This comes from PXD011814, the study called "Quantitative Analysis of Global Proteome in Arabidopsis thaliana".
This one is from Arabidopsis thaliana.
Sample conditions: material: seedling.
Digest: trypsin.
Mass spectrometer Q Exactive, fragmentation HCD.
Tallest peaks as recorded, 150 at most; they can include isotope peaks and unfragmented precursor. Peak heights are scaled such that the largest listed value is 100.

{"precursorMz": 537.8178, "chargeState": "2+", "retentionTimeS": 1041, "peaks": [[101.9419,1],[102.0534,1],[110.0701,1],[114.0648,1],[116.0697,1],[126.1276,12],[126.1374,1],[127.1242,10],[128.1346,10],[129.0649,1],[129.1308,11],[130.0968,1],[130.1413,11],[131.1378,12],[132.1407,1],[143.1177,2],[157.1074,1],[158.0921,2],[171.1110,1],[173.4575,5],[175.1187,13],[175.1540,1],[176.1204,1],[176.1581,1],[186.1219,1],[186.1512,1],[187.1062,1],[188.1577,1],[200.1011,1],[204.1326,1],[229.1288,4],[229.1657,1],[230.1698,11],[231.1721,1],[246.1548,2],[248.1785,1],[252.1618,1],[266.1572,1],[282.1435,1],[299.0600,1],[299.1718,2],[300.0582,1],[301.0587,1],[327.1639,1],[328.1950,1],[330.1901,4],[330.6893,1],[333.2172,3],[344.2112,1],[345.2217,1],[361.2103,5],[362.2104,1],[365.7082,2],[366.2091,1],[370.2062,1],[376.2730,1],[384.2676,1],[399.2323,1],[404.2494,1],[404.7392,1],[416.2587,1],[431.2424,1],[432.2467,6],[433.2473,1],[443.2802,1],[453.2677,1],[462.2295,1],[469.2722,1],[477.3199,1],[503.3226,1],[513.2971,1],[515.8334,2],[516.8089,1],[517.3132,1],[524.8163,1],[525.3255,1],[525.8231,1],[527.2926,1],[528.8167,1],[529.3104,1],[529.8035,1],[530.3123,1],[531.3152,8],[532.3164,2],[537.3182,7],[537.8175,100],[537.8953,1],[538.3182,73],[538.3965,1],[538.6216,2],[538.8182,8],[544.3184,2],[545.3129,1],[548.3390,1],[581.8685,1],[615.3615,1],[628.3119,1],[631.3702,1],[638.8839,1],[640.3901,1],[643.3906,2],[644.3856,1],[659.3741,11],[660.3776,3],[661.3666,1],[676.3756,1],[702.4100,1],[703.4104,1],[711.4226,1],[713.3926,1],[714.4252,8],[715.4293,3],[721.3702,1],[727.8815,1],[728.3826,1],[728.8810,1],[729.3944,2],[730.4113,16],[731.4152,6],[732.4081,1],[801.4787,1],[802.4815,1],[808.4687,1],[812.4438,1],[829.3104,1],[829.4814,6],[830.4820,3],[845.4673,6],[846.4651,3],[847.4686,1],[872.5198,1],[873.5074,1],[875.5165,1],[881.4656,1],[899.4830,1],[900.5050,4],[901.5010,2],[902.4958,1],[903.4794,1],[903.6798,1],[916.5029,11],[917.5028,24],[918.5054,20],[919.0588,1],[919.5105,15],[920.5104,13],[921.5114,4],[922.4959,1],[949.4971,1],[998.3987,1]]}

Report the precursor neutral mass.
The neutral mass is 1073.621 Da, from (m/z − 1.00728) × 2.

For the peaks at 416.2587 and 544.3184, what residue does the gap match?
Difference 128.0597, in line with glutamine (Q) (residue mass 128.0586).

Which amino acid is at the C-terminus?
Arginine, i.e. R.

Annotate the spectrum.
175.12 y1 +R; 246.15 y2 +A; 345.22 y3 +V; 416.26 y4 +A; 544.32 y5 +Q; 643.39 y6 +V; 714.43 y7 +A; 361.21 b1 +[TMT6plex]-M; 432.25 b2 +A; 531.32 b3 +V; 659.37 b4 +Q; 730.41 b5 +A; 829.48 b6 +V; 157.11 y1-H2O; 158.09 y1-NH3; 229.13 y2-NH3; 328.20 y3-NH3; 399.23 y4-NH3; 527.29 y5-NH3; 333.22 a1; 404.25 a2; 503.32 a3; 801.48 a6; 528.82 precursor-H2O²⁺; 537.82 precursor²⁺; 143.12 int AV-CO; 171.11 int AV; 200.10 int QA; 299.17 int AVQ; 370.21 int AVQA; 230.17 whole tag; 126.13 reporter ion; 127.12 reporter ion; 128.13 reporter ion; 129.13 reporter ion; 130.14 reporter ion; 131.14 reporter ion; 132.14 reporter ion+i; 176.12 y1+i; 231.17 whole tag+i; 362.21 b1+i; 433.25 b2+i; 532.32 b3+i; 538.32 precursor²⁺+i; 538.82 precursor²⁺+2i; 660.38 b4+i; 715.43 y7+i; 731.42 b5+i; 802.48 a6+i; 830.48 b6+i

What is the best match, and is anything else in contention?
[TMT6plex]-MAVQAVAR
ID confidence: 99%

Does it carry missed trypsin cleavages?
None.

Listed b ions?
b1, b2, b3, b4, b5 and b6.